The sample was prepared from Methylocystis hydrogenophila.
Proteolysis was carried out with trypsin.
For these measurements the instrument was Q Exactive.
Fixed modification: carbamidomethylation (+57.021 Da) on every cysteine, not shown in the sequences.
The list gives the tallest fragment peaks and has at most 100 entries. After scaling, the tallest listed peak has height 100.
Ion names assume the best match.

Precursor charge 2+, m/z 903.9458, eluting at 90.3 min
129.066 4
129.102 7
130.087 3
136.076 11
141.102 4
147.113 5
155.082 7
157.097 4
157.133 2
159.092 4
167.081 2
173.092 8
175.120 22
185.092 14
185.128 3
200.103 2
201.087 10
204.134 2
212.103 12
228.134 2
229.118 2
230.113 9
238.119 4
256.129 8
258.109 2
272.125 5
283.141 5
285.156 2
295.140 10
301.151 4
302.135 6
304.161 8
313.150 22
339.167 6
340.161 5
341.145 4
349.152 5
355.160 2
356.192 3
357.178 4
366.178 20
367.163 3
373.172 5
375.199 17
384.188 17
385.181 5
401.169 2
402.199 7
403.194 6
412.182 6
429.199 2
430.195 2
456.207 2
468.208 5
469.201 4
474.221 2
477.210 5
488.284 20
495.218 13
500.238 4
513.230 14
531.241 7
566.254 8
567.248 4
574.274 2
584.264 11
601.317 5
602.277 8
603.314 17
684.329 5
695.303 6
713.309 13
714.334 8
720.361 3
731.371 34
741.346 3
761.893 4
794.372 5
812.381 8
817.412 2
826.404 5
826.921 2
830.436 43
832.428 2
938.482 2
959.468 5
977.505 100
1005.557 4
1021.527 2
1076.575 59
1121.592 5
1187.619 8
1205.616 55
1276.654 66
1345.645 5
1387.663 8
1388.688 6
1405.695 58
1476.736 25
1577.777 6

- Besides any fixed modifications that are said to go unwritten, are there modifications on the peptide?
  No, nothing to report.

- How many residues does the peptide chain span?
  Length: 17 residues.

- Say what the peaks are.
  - 129.066: b_2
- 155.082: int AT-H2O
- 157.133: int LA-CO
- 173.092: int AT
- 175.120: y_1
- 185.128: int LA
- 201.087: int AE
- 212.103: b_3-H2O
- 228.134: int VQ
- 229.118: int EV
- 230.113: b_3
- 272.125: int AEA
- 302.135: int TAE
- 304.161: y_2
- 313.150: b_4-H2O
- 357.178: int QDL
- 373.172: int TAEA
- 375.199: y_3
- 384.188: b_5-H2O
- 401.169: int AEAE
- 402.199: b_5
- 429.199: int EAEV
- 488.284: y_4
- 513.230: b_6-H2O
- 531.241: b_6
- 584.264: b_7-H2O
- 602.277: b_7
- 603.314: y_5
- 713.309: b_8-H2O
- 731.371: y_6
- 812.381: b_9-H2O
- 830.436: y_7
- 977.505: y_8
- 1076.575: y_9
- 1205.616: y_10
- 1276.654: y_11
- 1405.695: y_12
- 1476.736: y_13
- 1577.777: y_14

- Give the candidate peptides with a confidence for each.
  GATTAEAEVFVQDLAER (99%)

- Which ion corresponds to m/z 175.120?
  The ion y_1 gives the peak at m/z 175.120; it corresponds to the last residue (R), charge 1+.

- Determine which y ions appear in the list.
  y1, y2, y3, y4, y5, y6, y7, y8, y9, y10, y11, y12, y13 and y14.

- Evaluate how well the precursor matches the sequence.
  The error is -1.4 ppm relative to the theoretical m/z of 903.9471.